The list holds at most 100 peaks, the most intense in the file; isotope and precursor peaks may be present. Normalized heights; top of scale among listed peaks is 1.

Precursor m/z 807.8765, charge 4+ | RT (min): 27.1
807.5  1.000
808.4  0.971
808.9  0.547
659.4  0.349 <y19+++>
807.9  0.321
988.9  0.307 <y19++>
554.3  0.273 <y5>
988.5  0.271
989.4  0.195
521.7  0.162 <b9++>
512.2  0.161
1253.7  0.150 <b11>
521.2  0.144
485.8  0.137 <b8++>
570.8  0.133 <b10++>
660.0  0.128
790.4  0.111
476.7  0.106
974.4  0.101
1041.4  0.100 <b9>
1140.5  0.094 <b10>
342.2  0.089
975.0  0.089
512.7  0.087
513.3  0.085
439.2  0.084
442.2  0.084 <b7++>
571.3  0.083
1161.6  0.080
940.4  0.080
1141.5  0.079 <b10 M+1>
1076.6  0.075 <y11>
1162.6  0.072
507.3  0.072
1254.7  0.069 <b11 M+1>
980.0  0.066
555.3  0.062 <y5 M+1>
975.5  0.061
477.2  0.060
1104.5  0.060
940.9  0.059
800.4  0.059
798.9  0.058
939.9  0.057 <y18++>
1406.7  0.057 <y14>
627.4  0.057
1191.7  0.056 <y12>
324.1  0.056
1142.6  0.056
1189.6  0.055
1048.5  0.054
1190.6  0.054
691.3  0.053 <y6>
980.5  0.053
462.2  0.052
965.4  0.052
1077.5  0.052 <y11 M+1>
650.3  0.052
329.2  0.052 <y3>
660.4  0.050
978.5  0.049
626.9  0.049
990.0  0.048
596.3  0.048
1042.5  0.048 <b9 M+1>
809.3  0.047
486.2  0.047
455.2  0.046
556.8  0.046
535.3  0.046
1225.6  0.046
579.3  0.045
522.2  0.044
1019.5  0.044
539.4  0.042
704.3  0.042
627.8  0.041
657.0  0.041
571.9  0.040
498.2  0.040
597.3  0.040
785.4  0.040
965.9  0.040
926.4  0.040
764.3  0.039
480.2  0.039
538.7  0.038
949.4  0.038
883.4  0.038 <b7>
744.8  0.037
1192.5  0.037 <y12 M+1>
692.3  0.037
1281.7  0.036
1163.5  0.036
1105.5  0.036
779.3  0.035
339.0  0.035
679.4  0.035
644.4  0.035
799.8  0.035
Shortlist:
- AHREM[+15.9949]LESAVLPPEDMSQS[+27.9949]GPSGSHPQGPR (prob. 0.60)
- AHREM[+15.9949]LESAVLPPEDMSQSGPS[+27.9949]GSHPQGPR (prob. 0.10)
- AHREM[+15.9949]LESAVLPPEDMSQSGPSGS[+27.9949]HPQGPR (prob. 0.10)
- AHREM[+15.9949]LESAVLPPEDMS[+27.9949]QSGPSGSHPQGPR (prob. 0.05)
Too few site-determining ions to place the modification firmly.
From protein: Ribosomal RNA processing protein 1 homolog B (RRP1B, Q14684); Position in protein: 482-511; Species: Homo sapiens

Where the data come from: The sample was sourced from Homo sapiens. Sample conditions: strain: HEK293A; material: cells; genotype: co-transfected NTD-RRP1B and CTD-PP1g split TurboID; treatment: biotin labeling; time: 4 h biotin labeling; extract: streptavidin affinity purification, on-bead digestion. The protease used was trypsin. Which instrument and fragmentation? LTQ Orbitrap and HCD. Fragment m/z values are accurate only to about 0.5.